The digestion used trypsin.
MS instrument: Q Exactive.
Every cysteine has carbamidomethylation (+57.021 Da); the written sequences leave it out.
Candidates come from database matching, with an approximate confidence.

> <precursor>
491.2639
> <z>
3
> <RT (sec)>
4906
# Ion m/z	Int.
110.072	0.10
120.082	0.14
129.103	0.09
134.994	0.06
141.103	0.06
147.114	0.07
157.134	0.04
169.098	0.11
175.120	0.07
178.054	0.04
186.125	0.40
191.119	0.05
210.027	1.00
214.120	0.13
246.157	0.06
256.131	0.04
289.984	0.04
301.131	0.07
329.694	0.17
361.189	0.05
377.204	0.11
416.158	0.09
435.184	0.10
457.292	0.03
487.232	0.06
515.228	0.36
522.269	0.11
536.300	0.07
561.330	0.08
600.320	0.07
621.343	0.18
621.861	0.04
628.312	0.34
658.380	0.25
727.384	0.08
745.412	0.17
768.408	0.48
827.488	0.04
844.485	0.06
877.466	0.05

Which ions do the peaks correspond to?
147.114 -> y1 +K, 377.204 -> y3 +TE, 561.330 -> y5 +AI, 658.380 -> y6 +P, 329.694 -> y6++, 745.412 -> y7 +S, 844.485 -> y8 +V, 301.131 -> b2 +HY, 416.158 -> b3 +D, 515.228 -> b4 +V, 628.312 -> b5 +I, 727.384 -> b6 +V, 129.103 -> y1-H2O, 487.232 -> a4, 600.320 -> a5, 256.131 -> internal SPA, 110.072 -> immonium H

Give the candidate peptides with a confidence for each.
HYDVIVSPAITEK (99%)

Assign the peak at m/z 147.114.
The annotation at m/z 147.114 is y1, which stands for the last residue (K), charge 1+.